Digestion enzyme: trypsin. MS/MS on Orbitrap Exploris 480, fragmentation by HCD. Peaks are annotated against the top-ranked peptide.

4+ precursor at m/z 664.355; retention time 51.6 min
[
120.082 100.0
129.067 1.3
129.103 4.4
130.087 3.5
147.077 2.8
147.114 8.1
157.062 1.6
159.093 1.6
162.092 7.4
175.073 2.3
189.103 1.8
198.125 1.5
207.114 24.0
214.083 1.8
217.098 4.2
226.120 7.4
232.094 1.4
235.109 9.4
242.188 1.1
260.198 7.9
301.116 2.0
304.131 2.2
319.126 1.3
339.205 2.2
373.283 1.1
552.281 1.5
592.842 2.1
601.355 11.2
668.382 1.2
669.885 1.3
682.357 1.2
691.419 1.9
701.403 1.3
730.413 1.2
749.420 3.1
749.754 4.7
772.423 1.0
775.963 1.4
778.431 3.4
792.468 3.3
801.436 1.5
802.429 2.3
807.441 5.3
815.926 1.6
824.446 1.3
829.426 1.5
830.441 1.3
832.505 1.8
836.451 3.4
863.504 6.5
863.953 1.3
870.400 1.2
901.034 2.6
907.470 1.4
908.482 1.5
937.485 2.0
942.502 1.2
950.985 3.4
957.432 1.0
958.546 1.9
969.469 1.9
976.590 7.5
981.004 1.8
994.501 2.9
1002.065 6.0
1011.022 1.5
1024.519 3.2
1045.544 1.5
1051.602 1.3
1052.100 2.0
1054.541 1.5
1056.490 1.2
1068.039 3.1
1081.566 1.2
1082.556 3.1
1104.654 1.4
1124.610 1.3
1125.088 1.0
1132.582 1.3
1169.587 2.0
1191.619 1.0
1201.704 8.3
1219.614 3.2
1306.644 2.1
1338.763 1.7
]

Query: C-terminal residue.
That is lysine (K).

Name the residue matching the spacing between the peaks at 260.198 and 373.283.
Peak-to-peak difference 113.085; matches leucine or isoleucine (L/I), residue mass 113.084.

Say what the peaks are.
147.114 is y1 +K | 260.198 is y2 +I | 373.283 is y3 +I | 691.419 is y6 +GNF | 792.468 is y7 +T | 863.504 is y8 +A | 976.590 is y9 +L | 1104.654 is y10 +Q | 1201.704 is y11 +P | 601.355 is y11 2+ | 1338.763 is y12 +H | 669.885 is y12 2+ | 775.963 is y14 2+ +VL | 832.505 is y15 2+ +L | 901.034 is y16 2+ +H | 958.546 is y17 2+ +D | 1002.065 is y18 2+ +S | 668.382 is y18 3+ | 1051.602 is y19 2+ +V | 701.403 is y19 3+ | 730.413 is y20 3+ +S | 749.420 is y21 3+ +G | 778.431 is y22 3+ +S | 807.441 is y23 3+ +S | 836.451 is y24 3+ +S | 235.109 is b2 +FS | 1011.022 is b20 2+ | 1068.039 is b21 2+ +N | 129.103 is y1-H2O | 130.087 is y1-NH3 | 242.188 is y2-H2O | 592.842 is y11-NH3 2+ | 217.098 is b2-H2O | 304.131 is b3-H2O | 207.114 is a2 | 147.077 is int(SS-CO) | 157.062 is int(SS-H2O) | 175.073 is int(SS) | 198.125 is int(PQ-CO) | 214.083 is int(SSG-H2O) | 226.120 is int(PQ) | 232.094 is int(SSG) | 319.126 is int(SSSG) | 339.205 is int(PQL) | 120.082 is imm. F | 749.754 is y21 3+ 13C | 1052.100 is y19 2+ 13C

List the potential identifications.
FSSSGSVSDHLVLHPQLATGNFIIK
Probability correct: 99%

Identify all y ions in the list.
y1, y2, y3, y6, y7, y8, y9, y10, y11, y12, y14, y15, y16, y17, y18, y19, y20, y21, y22, y23 and y24.